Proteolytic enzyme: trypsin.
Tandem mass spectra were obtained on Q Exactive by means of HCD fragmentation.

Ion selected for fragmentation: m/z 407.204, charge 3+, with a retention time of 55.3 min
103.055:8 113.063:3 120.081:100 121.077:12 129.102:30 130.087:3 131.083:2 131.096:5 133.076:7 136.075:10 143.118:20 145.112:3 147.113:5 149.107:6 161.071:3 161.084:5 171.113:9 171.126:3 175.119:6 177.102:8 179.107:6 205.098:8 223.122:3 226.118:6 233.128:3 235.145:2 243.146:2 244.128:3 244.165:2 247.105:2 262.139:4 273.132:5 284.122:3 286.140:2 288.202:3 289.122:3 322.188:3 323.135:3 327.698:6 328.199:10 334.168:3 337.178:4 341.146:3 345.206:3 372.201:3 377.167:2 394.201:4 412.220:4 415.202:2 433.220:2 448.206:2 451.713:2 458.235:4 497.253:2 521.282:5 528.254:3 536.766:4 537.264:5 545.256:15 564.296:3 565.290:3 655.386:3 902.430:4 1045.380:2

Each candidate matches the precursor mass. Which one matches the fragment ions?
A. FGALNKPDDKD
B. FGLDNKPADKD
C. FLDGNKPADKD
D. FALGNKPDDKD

B

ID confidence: 99%
Annotation:
262.139: y2
377.167: y3
448.206: y4
545.256: y5
273.132: y5++
337.178: y6++
394.201: y7++
902.430: y8
451.713: y8++
536.766: y10++
205.098: b2
244.128: y2-H2O
528.254: y10-NH3++
415.202: b4-H2O
177.102: a2
143.118: int. GL-CO
171.113: int. GL
243.146: int. NK
284.122: int. PAD
286.140: int. GLD
412.220: int. KPAD
120.081: imm(F)
537.264: y10++ M+1